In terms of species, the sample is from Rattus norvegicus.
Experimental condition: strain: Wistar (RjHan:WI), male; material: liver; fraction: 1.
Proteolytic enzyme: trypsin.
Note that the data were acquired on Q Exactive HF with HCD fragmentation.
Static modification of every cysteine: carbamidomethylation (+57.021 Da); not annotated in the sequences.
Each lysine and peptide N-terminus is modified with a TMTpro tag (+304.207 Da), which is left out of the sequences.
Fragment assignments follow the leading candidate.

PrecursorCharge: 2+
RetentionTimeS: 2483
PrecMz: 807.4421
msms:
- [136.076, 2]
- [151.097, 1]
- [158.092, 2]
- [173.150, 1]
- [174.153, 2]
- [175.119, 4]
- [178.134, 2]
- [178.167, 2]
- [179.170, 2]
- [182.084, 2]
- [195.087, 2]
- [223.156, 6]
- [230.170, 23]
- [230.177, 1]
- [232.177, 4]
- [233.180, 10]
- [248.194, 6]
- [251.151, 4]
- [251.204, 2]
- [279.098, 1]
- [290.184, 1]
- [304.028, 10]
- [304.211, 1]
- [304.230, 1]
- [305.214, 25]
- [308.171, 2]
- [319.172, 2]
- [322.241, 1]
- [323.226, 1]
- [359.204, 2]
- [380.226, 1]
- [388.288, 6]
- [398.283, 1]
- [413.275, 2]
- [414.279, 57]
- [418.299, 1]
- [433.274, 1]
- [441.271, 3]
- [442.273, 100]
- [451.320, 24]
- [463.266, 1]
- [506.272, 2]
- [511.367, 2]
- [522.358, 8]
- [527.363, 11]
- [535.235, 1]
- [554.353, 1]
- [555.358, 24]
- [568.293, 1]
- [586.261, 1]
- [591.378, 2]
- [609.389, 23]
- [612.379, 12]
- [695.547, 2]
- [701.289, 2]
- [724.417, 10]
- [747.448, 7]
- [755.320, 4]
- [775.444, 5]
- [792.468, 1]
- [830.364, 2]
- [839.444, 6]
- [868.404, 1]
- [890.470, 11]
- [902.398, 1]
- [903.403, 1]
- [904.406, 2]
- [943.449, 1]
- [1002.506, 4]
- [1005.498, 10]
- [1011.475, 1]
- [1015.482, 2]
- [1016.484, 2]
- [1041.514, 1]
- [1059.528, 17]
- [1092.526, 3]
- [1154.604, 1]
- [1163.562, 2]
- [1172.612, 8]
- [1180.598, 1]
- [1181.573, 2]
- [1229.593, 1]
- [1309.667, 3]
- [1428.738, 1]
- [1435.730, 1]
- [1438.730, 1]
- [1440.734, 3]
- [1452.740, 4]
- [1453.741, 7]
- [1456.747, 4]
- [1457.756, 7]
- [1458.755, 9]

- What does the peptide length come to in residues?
  Residues: 9.

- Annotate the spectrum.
  y1 451.320; y2 522.358; y3 609.389; y4 724.417; y5 839.444; y6 1002.506; y7 1059.528; y8 1172.612; b1 442.273; b2 555.358; b3 612.379; b4 775.444; b5 890.470; b6 1005.498; b7 1092.526; b8 1163.562; y3-H2O 591.378; y7-H2O 1041.514; y8-H2O 1154.604; a1 414.279; a2 527.363; a4 747.448; internal YD 279.098; imm(Y) 136.076; cleaved tag 305.214

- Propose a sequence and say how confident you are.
  HIGYDDSAK 0.99